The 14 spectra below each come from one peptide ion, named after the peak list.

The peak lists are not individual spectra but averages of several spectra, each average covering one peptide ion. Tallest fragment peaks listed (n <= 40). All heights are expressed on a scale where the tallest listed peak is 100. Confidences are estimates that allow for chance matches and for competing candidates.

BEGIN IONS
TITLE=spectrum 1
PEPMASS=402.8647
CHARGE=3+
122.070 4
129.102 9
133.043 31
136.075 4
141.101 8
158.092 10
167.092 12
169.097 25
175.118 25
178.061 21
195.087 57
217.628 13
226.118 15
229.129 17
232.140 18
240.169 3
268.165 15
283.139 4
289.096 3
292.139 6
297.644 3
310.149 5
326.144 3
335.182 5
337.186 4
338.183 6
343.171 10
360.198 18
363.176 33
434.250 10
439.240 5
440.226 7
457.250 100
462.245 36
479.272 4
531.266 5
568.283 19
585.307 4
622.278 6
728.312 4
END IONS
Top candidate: GHPAVC(+57.02)QPQGR (confidence 0.99)
PTMs: carbamidomethylation on C6; Monoisotopic mass: 1205.5724 Da; Order taken from the database: G1-H2
Ions assigned: 175.12 -> y1 | 232.14 -> y2 | 360.20 -> y3 | 457.25 -> y4 | 229.13 -> y4++ | 585.31 -> y5 | 195.09 -> b2 | 292.14 -> b3 | 363.18 -> b4 | 462.25 -> b5 | 622.28 -> b6 | 158.09 -> y1-NH3 | 343.17 -> y3-NH3 | 439.24 -> y4-H2O | 440.23 -> y4-NH3 | 568.28 -> y5-NH3 | 728.31 -> y6-NH3 | 167.09 -> a2 | 335.18 -> a4 | 434.25 -> a5 | 141.10 -> int PA-CO | 169.10 -> int PA | 226.12 -> int QP | 268.17 -> int PAV | 283.14 -> int PQG | 289.10 -> int C(+57.02)Q | 133.04 -> imm C(cam)

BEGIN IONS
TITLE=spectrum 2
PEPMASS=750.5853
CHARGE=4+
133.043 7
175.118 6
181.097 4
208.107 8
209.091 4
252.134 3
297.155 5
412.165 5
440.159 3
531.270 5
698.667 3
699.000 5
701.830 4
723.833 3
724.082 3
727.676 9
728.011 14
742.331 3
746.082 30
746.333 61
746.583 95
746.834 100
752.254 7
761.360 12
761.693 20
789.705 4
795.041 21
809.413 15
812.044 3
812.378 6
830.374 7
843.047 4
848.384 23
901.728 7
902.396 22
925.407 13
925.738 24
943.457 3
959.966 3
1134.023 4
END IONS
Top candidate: QPAC(+57.02)C(+57.02)TTSC(+57.02)C(+57.02)RPSSSVSLLC(+57.02)RPVC(+57.02)R (confidence 0.90)
PTMs: carbamidomethylation on C4, carbamidomethylation on C5, carbamidomethylation on C9, carbamidomethylation on C10, carbamidomethylation on C20 and carbamidomethylation on C24; Monoisotopic mass: 2998.3122 Da; Order taken from the database: Q1-P2, C9-R11, P12-R21, P22-C24
Ions assigned: 175.12 -> y1 | 531.27 -> y4 | 809.41 -> y14++ | 698.67 -> y17+++ | 727.68 -> y18+++ | 761.36 -> y19+++ | 795.04 -> y20+++ | 848.38 -> y21+++ | 901.73 -> y22+++ | 925.41 -> y23+++ | 297.16 -> b3 | 830.37 -> y6-NH3 | 943.46 -> y7-NH3 | 208.11 -> b2-H2O | 209.09 -> b2-NH3 | 440.16 -> b4-NH3 | 746.08 -> prec-H2O++++ | 746.33 -> prec-NH3++++ | 133.04 -> imm C(cam) | 699.00 -> y17+++ isotope | 728.01 -> y18+++ isotope | 746.58 -> prec-NH3++++ isotope | 746.83 -> prec-NH3++++ 2nd isotope | 761.69 -> y19+++ isotope | 925.74 -> y23+++ isotope

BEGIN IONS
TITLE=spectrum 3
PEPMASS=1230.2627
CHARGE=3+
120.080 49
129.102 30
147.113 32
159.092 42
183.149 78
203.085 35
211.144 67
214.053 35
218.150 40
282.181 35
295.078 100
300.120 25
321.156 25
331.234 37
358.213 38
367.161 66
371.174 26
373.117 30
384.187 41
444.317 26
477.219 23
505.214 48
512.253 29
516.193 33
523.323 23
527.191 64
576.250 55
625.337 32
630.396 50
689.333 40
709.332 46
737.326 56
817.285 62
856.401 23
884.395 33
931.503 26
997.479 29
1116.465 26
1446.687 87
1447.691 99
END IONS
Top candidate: M(+15.99)M(+15.99)PIAIQLSQTPGPDC(+57.02)PIFLPSDSEWDWLLAK (confidence 0.90)
PTMs: oxidation on M1, oxidation on M2 and carbamidomethylation on C16; Monoisotopic mass: 3687.7663 Da; Order taken from the database: P3-I4, Q7-L20, P21-E25, W26-D27
Ions assigned: 147.11 -> y1 | 218.15 -> y2 | 331.23 -> y3 | 444.32 -> y4 | 630.40 -> y5 | 931.50 -> y7 | 1446.69 -> y12 | 295.08 -> b2 | 505.21 -> b4 | 576.25 -> b5 | 689.33 -> b6 | 129.10 -> y1-H2O | 512.25 -> b5-CH4SO | 625.34 -> b6-CH4SO | 477.22 -> a4 | 282.18 -> int PIA | 300.12 -> int PSD | 358.21 -> int PIF | 367.16 -> int PGPD | 371.17 -> int C(+57.02)PI | 373.12 -> int PDC(+57.02) | 384.19 -> int QTPG | 516.19 -> int PSDSE | 523.32 -> int PIAIQ | 527.19 -> int PGPDC(+57.02) | 120.08 -> imm F | 159.09 -> imm W | 1447.69 -> y12 isotope

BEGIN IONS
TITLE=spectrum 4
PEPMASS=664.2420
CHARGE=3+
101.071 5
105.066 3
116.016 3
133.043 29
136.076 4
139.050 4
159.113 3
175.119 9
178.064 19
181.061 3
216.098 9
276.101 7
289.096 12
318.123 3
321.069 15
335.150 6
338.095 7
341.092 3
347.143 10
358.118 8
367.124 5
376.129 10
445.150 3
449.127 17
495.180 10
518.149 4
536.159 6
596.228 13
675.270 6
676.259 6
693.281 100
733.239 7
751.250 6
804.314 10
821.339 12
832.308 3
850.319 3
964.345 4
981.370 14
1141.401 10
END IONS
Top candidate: SQC(+57.02)C(+57.02)QSVC(+57.02)C(+57.02)QPTC(+57.02)C(+57.02)R (confidence 0.99)
PTMs: carbamidomethylation on C3, carbamidomethylation on C4, carbamidomethylation on C8, carbamidomethylation on C9, carbamidomethylation on C13 and carbamidomethylation on C14; Monoisotopic mass: 1989.7042 Da; Order taken from the database: S1-Q2, Q5-S6
Ions assigned: 175.12 -> y1 | 335.15 -> y2 | 495.18 -> y3 | 596.23 -> y4 | 693.28 -> y5 | 347.14 -> y5++ | 821.34 -> y6 | 981.37 -> y7 | 1141.40 -> y8 | 216.10 -> b2 | 376.13 -> b3 | 536.16 -> b4 | 751.25 -> b6 | 850.32 -> b7 | 318.12 -> y2-NH3 | 675.27 -> y5-H2O | 676.26 -> y5-NH3 | 804.31 -> y6-NH3 | 964.35 -> y7-NH3 | 358.12 -> b3-H2O | 518.15 -> b4-H2O | 733.24 -> b6-H2O | 832.31 -> b7-H2O | 289.10 -> int QC(+57.02) | 321.07 -> int C(+57.02)C(+57.02) | 449.13 -> int QC(+57.02)C(+57.02) | 101.07 -> imm Q | 133.04 -> imm C(cam)

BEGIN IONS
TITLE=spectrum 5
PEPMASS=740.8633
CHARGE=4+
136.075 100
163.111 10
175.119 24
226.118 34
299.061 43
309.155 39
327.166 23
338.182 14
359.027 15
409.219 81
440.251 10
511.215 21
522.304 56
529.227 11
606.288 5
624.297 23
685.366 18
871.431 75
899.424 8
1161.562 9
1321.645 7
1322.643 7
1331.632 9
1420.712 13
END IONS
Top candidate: DSPQTIPTYTDALHVYSTVEGYIAYR (confidence 0.90)
PTMs: none; Monoisotopic mass: 2959.4240 Da; Order taken from the database: D1-T5, I6-H14, Y16-V19, E20-G21
Ions assigned: 175.12 -> y1 | 338.18 -> y2 | 409.22 -> y3 | 522.30 -> y4 | 685.37 -> y5 | 871.43 -> y7 | 1321.65 -> y11 | 1420.71 -> y12 | 529.23 -> b5 | 1322.64 -> y23-NH3++ | 511.22 -> b5-H2O | 624.30 -> b6-H2O | 226.12 -> int PQ | 309.16 -> int PQT-H2O | 327.17 -> int PQT | 440.25 -> int PQTI | 136.08 -> imm Y

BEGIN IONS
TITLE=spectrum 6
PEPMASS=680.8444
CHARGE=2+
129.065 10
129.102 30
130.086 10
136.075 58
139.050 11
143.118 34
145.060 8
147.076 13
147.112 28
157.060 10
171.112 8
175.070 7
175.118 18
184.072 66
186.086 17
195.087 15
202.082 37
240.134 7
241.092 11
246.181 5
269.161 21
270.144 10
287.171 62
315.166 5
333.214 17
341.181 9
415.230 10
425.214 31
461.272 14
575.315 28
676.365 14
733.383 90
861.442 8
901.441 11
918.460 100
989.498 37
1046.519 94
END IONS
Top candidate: GSGLGAGQGTNGASVK (confidence 0.99)
PTMs: none; Monoisotopic mass: 1359.6743 Da; Order taken from the database: G1-S2, G12-A13
Ions assigned: 147.11 -> y1 | 246.18 -> y2 | 333.21 -> y3 | 461.27 -> y5 | 575.32 -> y6 | 676.37 -> y7 | 733.38 -> y8 | 861.44 -> y9 | 918.46 -> y10 | 989.50 -> y11 | 1046.52 -> y12 | 145.06 -> b2 | 202.08 -> b3 | 315.17 -> b4 | 129.10 -> y1-H2O | 130.09 -> y1-NH3 | 901.44 -> y10-NH3 | 184.07 -> b3-H2O | 425.21 -> b6-H2O | 287.17 -> a4 | 129.07 -> int GA | 143.12 -> int GL-CO | 171.11 -> int GL | 186.09 -> int GQ

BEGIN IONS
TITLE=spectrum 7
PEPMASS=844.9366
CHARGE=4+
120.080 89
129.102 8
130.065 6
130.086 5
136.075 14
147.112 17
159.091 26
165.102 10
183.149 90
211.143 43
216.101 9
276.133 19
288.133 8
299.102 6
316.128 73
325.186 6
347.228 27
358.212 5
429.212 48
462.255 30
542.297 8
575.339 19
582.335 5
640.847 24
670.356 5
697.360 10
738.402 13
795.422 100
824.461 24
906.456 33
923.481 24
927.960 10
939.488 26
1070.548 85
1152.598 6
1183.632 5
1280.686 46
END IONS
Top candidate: WELLQQM(+15.99)NVDTRPINLEPIFQGYIDSLK (confidence 0.99)
PTMs: oxidation on M7; Monoisotopic mass: 3375.7173 Da; Order taken from the database: W1-E2, Q6-N15, L16-E17, S26-L27
Ions assigned: 147.11 -> y1 | 347.23 -> y3 | 462.26 -> y4 | 575.34 -> y5 | 738.40 -> y6 | 795.42 -> y7 | 923.48 -> y8 | 1070.55 -> y9 | 1183.63 -> y10 | 1280.69 -> y11 | 640.85 -> y11++ | 316.13 -> b2 | 429.21 -> b3 | 542.30 -> b4 | 670.36 -> b5 | 927.96 -> b15++ | 129.10 -> y1-H2O | 130.09 -> y1-NH3 | 906.46 -> y8-NH3 | 288.13 -> a2 | 183.15 -> int PI-CO | 211.14 -> int PI | 276.13 -> int FQ | 325.19 -> int PIN | 358.21 -> int PIF | 120.08 -> imm F | 136.08 -> imm Y | 159.09 -> imm W

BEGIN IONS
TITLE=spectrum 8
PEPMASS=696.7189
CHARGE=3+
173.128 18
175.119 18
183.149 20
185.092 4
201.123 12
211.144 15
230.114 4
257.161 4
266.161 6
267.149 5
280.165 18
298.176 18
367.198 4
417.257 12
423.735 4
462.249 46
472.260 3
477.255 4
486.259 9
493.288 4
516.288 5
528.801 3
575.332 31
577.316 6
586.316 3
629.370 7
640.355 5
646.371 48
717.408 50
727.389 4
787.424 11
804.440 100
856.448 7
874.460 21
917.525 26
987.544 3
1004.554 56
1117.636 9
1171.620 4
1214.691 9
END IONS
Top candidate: HKNIFFSPLSLSAALGMVR (confidence 0.99)
PTMs: none; Monoisotopic mass: 2087.1350 Da; Order taken from the database: H1-K2, N3-I4, G16-V18
Ions assigned: 175.12 -> y1 | 462.25 -> y4 | 575.33 -> y5 | 646.37 -> y6 | 717.41 -> y7 | 804.44 -> y8 | 917.53 -> y9 | 1004.55 -> y10 | 1117.64 -> y11 | 1214.69 -> y12 | 266.16 -> b2 | 493.29 -> b4 | 640.36 -> b5 | 787.42 -> b6 | 874.46 -> b7 | 486.26 -> b8++ | 1171.62 -> b10 | 586.32 -> b10++ | 257.16 -> y2-NH3 | 856.45 -> b7-H2O | 477.26 -> b8-H2O++ | 577.32 -> b10-H2O++ | 173.13 -> int LS-CO | 183.15 -> int PL-CO | 185.09 -> int SP | 201.12 -> int LS | 211.14 -> int PL | 230.11 -> int SAA | 280.17 -> int SPL-H2O | 298.18 -> int SPL

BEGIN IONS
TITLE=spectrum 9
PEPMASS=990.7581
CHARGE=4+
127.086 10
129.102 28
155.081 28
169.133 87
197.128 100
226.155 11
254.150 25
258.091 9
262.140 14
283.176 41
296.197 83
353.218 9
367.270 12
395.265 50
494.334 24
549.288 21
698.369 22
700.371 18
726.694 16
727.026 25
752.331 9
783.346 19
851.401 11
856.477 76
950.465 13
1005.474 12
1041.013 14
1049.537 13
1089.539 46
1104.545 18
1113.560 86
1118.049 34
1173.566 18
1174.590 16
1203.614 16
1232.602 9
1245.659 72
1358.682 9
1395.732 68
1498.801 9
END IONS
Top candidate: PVVVVVDQHGSGAPGVVQGPPC(+57.02)SNGGLPGKPC(+57.02)PPITSVDK (confidence 0.90)
PTMs: carbamidomethylation on C22 and carbamidomethylation on C32; Monoisotopic mass: 3959.0033 Da; Order taken from the database: P1-V2, V6-A13, P14-G15, V17-Q18, P21-L27, P28-K30, P31-C32, P33-I35, T36-V38, D39-K40
Ions assigned: 262.14 -> y2 | 549.29 -> y5 | 856.48 -> y8 | 1113.56 -> y10 | 1395.73 -> y13 | 698.37 -> y13++ | 1041.01 -> y20++ | 1089.54 -> y21++ | 726.69 -> y21+++ | 1118.05 -> y22++ | 197.13 -> b2 | 296.20 -> b3 | 395.27 -> b4 | 494.33 -> b5 | 1245.66 -> b13 | 700.37 -> b15++ | 1498.80 -> b16 | 129.10 -> y1-H2O | 1173.57 -> y23-NH3++ | 169.13 -> a2 | 367.27 -> a4 | 127.09 -> int PG-CO | 155.08 -> int PG | 226.16 -> int KP | 254.15 -> int PGV | 258.09 -> int PC(+57.02) | 283.18 -> int PGK | 353.22 -> int PGVV | 727.03 -> y21+++ isotope

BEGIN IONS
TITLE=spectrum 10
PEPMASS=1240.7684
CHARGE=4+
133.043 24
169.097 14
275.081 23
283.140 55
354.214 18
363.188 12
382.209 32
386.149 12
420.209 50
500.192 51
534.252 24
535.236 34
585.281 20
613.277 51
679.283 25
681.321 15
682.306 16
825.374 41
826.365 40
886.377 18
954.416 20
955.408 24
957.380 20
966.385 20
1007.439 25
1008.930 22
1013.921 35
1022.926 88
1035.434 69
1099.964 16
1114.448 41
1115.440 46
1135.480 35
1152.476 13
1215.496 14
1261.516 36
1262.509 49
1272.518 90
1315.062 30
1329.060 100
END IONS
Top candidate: TSC(+57.02)SSRPC(+57.02)VPPSC(+57.02)HGC(+57.02)TLPGAC(+57.02)NIPANVSNC(+57.02)NWFC(+57.02)EGSFNGSEK (confidence 0.90)
PTMs: carbamidomethylation on C3, carbamidomethylation on C8, carbamidomethylation on C13, carbamidomethylation on C16, carbamidomethylation on C22, carbamidomethylation on C31 and carbamidomethylation on C35; Monoisotopic mass: 4959.0445 Da; Order taken from the database: T1-R6, P7-V9, P10-T17, P19-G20, P25-W33, G37-S38, S42-K44
Ions assigned: 363.19 -> y3 | 420.21 -> y4 | 534.25 -> y5 | 681.32 -> y6 | 825.37 -> y8 | 954.42 -> y9 | 1114.45 -> y10 | 1261.52 -> y11 | 1152.48 -> y20++ | 679.28 -> b6 | 1035.43 -> b9 | 966.39 -> b17++ | 1022.93 -> b18++ | 1099.96 -> b20++ | 1135.48 -> b21++ | 1215.50 -> b22++ | 1272.52 -> b23++ | 1329.06 -> b24++ | 886.38 -> b24+++ | 957.38 -> b17-H2O++ | 1013.92 -> b18-H2O++ | 1007.44 -> a9 | 169.10 -> int PA | 275.08 -> int C(+57.02)N | 283.14 -> int PAN | 382.21 -> int PANV | 386.15 -> int PGAC(+57.02) | 500.19 -> int PGAC(+57.02)N | 613.28 -> int PGAC(+57.02)NI | 133.04 -> imm C(cam) | 826.37 -> y8 isotope | 955.41 -> y9 isotope | 1115.44 -> y10 isotope | 1262.51 -> y11 isotope

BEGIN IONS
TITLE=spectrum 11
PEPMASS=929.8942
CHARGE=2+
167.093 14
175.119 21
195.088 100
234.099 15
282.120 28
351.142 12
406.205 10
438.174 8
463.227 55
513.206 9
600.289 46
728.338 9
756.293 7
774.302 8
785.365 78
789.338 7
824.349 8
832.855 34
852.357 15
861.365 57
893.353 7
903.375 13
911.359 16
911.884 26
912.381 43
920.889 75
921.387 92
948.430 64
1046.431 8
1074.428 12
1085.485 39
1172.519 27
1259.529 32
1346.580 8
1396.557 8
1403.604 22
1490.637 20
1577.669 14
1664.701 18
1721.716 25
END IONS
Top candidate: HGSSSGSSSHYGQHGSGSR (confidence 0.99)
PTMs: none; Monoisotopic mass: 1857.7739 Da; Order taken from the database: S16-S18
Ions assigned: 175.12 -> y1 | 406.21 -> y4 | 463.23 -> y5 | 600.29 -> y6 | 728.34 -> y7 | 785.37 -> y8 | 948.43 -> y9 | 1085.49 -> y10 | 1172.52 -> y11 | 1346.58 -> y13 | 1403.60 -> y14 | 1490.64 -> y15 | 1577.67 -> y16 | 789.34 -> y16++ | 1664.70 -> y17 | 832.86 -> y17++ | 1721.72 -> y18 | 861.37 -> y18++ | 195.09 -> b2 | 282.12 -> b3 | 513.21 -> b6 | 774.30 -> b9 | 911.36 -> b10 | 1074.43 -> b11 | 1396.56 -> b14 | 824.35 -> y17-NH3++ | 852.36 -> y18-H2O++ | 351.14 -> b4-H2O | 438.17 -> b5-H2O | 756.29 -> b9-H2O | 893.35 -> b10-H2O | 167.09 -> a2 | 1046.43 -> a11 | 920.89 -> prec-H2O++ | 921.39 -> prec-NH3++

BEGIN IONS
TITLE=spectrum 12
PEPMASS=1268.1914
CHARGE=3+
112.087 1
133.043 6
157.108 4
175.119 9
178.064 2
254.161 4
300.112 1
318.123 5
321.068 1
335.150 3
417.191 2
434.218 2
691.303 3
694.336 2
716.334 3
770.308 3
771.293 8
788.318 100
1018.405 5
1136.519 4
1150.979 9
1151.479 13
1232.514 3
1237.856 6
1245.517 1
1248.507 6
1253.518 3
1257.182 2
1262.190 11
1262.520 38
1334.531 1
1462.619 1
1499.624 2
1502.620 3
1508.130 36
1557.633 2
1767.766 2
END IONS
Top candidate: RPVC(+57.02)C(+57.02)DPC(+57.02)SLQEGC(+57.02)C(+57.02)RPITC(+57.02)C(+57.02)PSSC(+57.02)TAVVC(+57.02)R (confidence 0.90)
PTMs: carbamidomethylation on C4, carbamidomethylation on C5, carbamidomethylation on C8, carbamidomethylation on C14, carbamidomethylation on C15, carbamidomethylation on C20, carbamidomethylation on C21, carbamidomethylation on C25 and carbamidomethylation on C30; Monoisotopic mass: 3801.5523 Da; Order taken from the database: R1-P2, V3-D6, P7-L10, Q11-E12, G13-R16, P17-I18, T19-C21, P22-V28
Ions assigned: 175.12 -> y1 | 335.15 -> y2 | 434.22 -> y3 | 1136.52 -> y10 | 1557.63 -> y13 | 1767.77 -> y15 | 1150.98 -> y19++ | 1508.13 -> y25++ | 254.16 -> b2 | 788.32 -> b6 | 1245.52 -> b10 | 1502.62 -> b12 | 1018.41 -> b16++ | 157.11 -> y1-H2O | 318.12 -> y2-NH3 | 417.19 -> y3-NH3 | 1499.62 -> y25-NH3++ | 770.31 -> b6-H2O | 771.29 -> b6-NH3 | 1262.19 -> prec-H2O+++ | 1262.52 -> prec-NH3+++ | 321.07 -> int C(+57.02)C(+57.02) | 112.09 -> imm R-NH3 | 133.04 -> imm C(cam) | 1151.48 -> y19++ isotope

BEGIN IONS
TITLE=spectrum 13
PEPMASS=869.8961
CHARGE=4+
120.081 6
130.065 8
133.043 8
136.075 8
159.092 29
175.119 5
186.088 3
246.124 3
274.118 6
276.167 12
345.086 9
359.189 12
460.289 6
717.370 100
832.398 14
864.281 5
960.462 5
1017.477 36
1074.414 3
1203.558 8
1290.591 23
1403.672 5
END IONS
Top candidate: DSC(+57.02)QGDSGGPLVC(+57.02)NQSLQGIISWGQDPC(+57.02)AITR (confidence 0.90)
PTMs: carbamidomethylation on C3, carbamidomethylation on C13 and carbamidomethylation on C28; Monoisotopic mass: 3475.5555 Da; Order taken from the database: D1-G9, P10-L11, V12-I20, P27-C28, A29-I30
Ions assigned: 175.12 -> y1 | 276.17 -> y2 | 460.29 -> y4 | 717.37 -> y6 | 359.19 -> y6++ | 832.40 -> y7 | 960.46 -> y8 | 1017.48 -> y9 | 1203.56 -> y10 | 1290.59 -> y11 | 1403.67 -> y12 | 864.28 -> b9 | 1074.41 -> b11 | 345.09 -> b3-H2O | 186.09 -> int QG | 246.12 -> int SW-CO | 274.12 -> int SW | 133.04 -> imm C(cam) | 159.09 -> imm W

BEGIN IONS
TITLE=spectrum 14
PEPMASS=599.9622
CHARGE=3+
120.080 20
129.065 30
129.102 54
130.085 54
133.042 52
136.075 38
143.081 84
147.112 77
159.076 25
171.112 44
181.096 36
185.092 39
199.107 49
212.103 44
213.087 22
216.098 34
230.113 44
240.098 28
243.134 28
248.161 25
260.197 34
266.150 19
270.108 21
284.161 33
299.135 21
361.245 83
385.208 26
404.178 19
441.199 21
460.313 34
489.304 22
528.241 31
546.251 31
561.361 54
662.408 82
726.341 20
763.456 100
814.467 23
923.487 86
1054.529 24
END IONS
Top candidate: AASSQTPTMC(+57.02)TTTVTIK (confidence 0.99)
PTMs: carbamidomethylation on C10; Monoisotopic mass: 1796.8648 Da; Order taken from the database: S4-T6, P7-T8
Ions assigned: 147.11 -> y1 | 260.20 -> y2 | 361.25 -> y3 | 460.31 -> y4 | 561.36 -> y5 | 662.41 -> y6 | 763.46 -> y7 | 923.49 -> y8 | 1054.53 -> y9 | 143.08 -> b2 | 230.11 -> b3 | 546.25 -> b6 | 129.10 -> y1-H2O | 130.09 -> y1-NH3 | 212.10 -> b3-H2O | 299.14 -> b4-H2O | 528.24 -> b6-H2O | 726.34 -> b8-H2O | 159.08 -> int AS | 171.11 -> int TP-CO | 181.10 -> int TP-H2O | 199.11 -> int TP | 216.10 -> int SQ | 404.18 -> int SSQT | 133.04 -> imm C(cam)

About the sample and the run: The biological material was derived from Homo sapiens. Fragment ions were generated by HCD.